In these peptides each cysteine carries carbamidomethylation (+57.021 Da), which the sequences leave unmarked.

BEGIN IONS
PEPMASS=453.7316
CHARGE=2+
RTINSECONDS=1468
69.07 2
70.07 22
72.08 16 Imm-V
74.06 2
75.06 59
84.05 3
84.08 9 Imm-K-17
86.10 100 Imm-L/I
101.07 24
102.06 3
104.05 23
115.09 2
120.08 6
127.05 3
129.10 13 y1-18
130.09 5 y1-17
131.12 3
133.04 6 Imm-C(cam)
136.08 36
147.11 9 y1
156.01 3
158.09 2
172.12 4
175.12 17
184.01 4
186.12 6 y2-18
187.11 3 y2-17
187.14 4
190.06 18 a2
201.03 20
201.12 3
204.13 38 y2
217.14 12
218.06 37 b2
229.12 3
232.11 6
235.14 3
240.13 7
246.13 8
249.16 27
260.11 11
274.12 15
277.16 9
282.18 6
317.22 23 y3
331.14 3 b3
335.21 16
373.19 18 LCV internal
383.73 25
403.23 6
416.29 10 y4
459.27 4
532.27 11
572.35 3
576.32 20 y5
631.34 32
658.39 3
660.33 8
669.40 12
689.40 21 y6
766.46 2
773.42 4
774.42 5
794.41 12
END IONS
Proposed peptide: GCLCVIGK (confident)
PTMs: only the fixed ones
Error: +2.6 ppm

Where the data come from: Proteins were digested with trypsin. Peptides were fragmented with HCD.